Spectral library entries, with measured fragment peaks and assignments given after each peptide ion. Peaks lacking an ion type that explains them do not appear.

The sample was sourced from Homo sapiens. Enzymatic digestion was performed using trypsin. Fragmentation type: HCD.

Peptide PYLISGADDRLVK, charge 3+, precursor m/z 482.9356
129.102 | 47 (y1-H2O) / 130.086 | 39 (y1-NH3)
136.076 | 69 (immonium Y) / 147.113 | 56 (y1)
233.128 | 100 (a2) / 261.123 | 63 (b2)
315.700 | 15 (y5++) / 374.208 | 25 (b3)
480.760 | 36 (y9++) / 487.292 | 12 (b4)
537.303 | 20 (y10++) / 593.839 | 17 (y11++)
630.391 | 19 (y5) / 675.374 | 16 (y12++)
873.475 | 27 (y8) / 960.509 | 71 (y9)
1073.596 | 19 (y10)
P(correct): 99%

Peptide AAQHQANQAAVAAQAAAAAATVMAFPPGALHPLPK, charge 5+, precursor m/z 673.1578
101.071 | 12 (immonium Q) / 104.053 | 9 (immonium M)
115.087 | 10 (a2) / 120.081 | 38 (immonium F)
129.102 | 10 (y1-H2O) / 143.081 | 14 (b2)
143.118 | 6 (int AV-CO) / 147.113 | 8 (y1)
171.113 | 7 (int AV) / 173.128 | 9 (int TV-CO)
200.103 | 10 (int AQ) / 201.123 | 12 (int TV)
203.085 | 8 (int MA) / 214.118 | 8 (int AAA)
217.133 | 7 (int FP-CO) / 242.149 | 6 (int AAV)
244.165 | 29 (y2) / 245.128 | 5 (int FP)
271.139 | 14 (b3) / 285.155 | 6 (int AAAA)
302.153 | 6 (int VMA) / 342.175 | 6 (int AAQA)
361.171 | 6 (b7++) / 403.199 | 6 (int ATVM)
416.688 | 7 (b8-NH3++) / 425.201 | 32 (b8++)
452.206 | 15 (b9-NH3++) / 454.302 | 10 (y4)
460.719 | 39 (b9++) / 465.281 | 11 (y9++)
487.726 | 12 (b10-NH3++) / 496.238 | 39 (b10++)
513.807 | 100 (y10++) / 545.772 | 21 (b11++)
573.312 | 9 (int PPGALH) / 581.290 | 19 (b12++)
587.343 | 13 (y11++) / 616.810 | 11 (b13++)
680.838 | 7 (b14++) / 688.381 | 8 (y13++)
716.356 | 13 (b15++) / 721.337 | 6 (b7)
751.874 | 6 (b16++) / 787.393 | 6 (b17++)
849.396 | 6 (b8) / 920.434 | 7 (b9)
929.555 | 22 (y9) / 991.467 | 15 (b10)
1026.608 | 53 (y10) / 1090.534 | 8 (b11)
1173.676 | 8 (y11)
P(correct): 99%

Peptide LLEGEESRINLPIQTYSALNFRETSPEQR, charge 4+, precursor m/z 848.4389
101.071 | 5 (immonium Q) / 136.075 | 8 (immonium Y)
175.119 | 11 (y1) / 183.149 | 18 (int LP-CO)
199.180 | 100 (a2) / 211.144 | 11 (int LP)
227.175 | 52 (b2) / 243.133 | 6 (int LE)
303.177 | 24 (y2) / 339.202 | 15 (int PIQ)
356.217 | 8 (b3) / 571.296 | 15 (b10++)
627.838 | 9 (b11++) / 628.338 | 9 (b11++ isotope)
688.847 | 5 (y11++) / 713.027 | 16 (y18+++)
713.362 | 24 (y18+++ isotope) / 724.368 | 9 (y12++)
767.884 | 25 (y13++) / 899.940 | 48 (y15++)
907.476 | 8 (y23+++) / 914.455 | 6 (b8)
950.497 | 9 (y24+++) / 954.969 | 5 (y16-H2O++)
955.461 | 16 (y16-NH3++) / 963.969 | 56 (y16++)
993.510 | 7 (y25+++) / 1012.514 | 44 (y26+++)
1020.513 | 12 (y17++) / 1021.011 | 18 (y17++ isotope)
1055.523 | 82 (y27+++) / 1069.038 | 48 (y18++)
1069.539 | 73 (y18++ isotope) / 1093.219 | 9 (y28+++)
1093.551 | 25 (y28+++ isotope) / 1125.570 | 7 (y19++)
1141.585 | 20 (b10) / 1226.676 | 13 (a11)
1254.669 | 40 (b11) / 1464.804 | 6 (b13)
P(correct): 99%